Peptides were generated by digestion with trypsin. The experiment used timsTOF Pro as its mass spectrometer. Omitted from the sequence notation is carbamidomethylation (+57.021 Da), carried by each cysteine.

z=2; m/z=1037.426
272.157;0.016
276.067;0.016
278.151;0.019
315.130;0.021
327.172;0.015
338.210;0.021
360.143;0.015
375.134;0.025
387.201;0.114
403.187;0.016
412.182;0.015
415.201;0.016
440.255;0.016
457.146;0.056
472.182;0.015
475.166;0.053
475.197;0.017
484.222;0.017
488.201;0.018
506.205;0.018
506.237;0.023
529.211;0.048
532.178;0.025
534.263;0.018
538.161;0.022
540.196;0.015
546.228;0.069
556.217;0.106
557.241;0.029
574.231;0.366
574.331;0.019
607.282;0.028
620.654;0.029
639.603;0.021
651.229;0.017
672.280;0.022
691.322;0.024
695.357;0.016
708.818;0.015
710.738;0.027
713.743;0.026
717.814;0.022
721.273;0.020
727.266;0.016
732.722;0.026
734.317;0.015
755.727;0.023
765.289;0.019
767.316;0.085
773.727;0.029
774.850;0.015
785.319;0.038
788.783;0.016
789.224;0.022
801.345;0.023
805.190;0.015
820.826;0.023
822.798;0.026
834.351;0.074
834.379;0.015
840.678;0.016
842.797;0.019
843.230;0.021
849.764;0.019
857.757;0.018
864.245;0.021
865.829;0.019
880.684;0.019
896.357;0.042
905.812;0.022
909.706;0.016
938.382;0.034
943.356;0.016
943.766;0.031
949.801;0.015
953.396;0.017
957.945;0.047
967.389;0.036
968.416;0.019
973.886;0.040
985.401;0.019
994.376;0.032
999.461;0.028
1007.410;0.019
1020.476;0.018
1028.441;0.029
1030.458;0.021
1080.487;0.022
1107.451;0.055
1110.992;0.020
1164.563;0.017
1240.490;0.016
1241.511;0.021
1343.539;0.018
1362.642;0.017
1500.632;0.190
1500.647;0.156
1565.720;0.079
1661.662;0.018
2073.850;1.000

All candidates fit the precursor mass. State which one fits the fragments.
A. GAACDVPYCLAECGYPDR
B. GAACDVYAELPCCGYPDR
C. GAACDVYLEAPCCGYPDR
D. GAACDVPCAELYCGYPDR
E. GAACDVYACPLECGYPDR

GAACDVPYCLAECGYPDR, candidate A. b and y ion matches: 13 for A, 6 for B, 6 for C, 6 for D and 7 for E.

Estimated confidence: 99%
Explained peaks:
ion	m/z
p	2073.85
b6	574.23
y12	1500.63
y3	387.20
b6-H2O	556.22
y6	767.32
b8	834.35
b5-H2O	457.15
b10	1107.45
b5	475.17
y7	896.36
y8	967.39
b9	994.38
p-H2O²⁺	1028.44
y5	607.28
internal CDV	375.13
y9	1080.49
y10	1240.49
internal PYCLAE	734.32